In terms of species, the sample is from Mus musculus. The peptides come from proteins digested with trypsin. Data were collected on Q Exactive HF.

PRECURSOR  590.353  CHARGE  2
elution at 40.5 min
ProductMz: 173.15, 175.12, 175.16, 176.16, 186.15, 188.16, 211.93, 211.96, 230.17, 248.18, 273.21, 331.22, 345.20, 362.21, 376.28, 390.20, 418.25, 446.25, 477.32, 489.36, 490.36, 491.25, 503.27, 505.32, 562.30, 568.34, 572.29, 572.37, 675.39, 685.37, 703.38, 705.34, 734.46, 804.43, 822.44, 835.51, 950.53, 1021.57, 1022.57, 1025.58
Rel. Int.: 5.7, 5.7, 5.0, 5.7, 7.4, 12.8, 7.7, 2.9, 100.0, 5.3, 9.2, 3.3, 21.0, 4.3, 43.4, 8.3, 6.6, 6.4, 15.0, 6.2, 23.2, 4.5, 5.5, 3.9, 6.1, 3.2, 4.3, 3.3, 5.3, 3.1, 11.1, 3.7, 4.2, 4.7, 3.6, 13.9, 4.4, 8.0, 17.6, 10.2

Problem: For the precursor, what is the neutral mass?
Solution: That works out to 1178.691 Da: (m/z − 1.00728) × 2.

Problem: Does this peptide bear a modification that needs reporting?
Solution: Yes (a TMT 6/10/11-plex tag on the N-terminus and a TMT 6/10/11-plex tag on K7).

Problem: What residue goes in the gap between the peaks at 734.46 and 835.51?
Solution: A difference of 101.05 is observed; it matches threonine (T), residue mass 101.05.

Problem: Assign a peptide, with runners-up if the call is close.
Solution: [TMT6plex]-DTGSLTK[TMT6plex] 0.98

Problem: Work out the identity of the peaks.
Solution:
whole tag 230.17
b1 345.20
y1 376.28
b2 446.25
y2 477.32
b3 503.27
b4-H2O 572.29
a5 675.39
b5-H2O 685.37
b5 703.38
y5 734.46
b6 804.43
y6 835.51

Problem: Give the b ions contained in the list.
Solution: b1, b2, b3, b5 and b6.

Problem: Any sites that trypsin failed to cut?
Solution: Zero missed sites.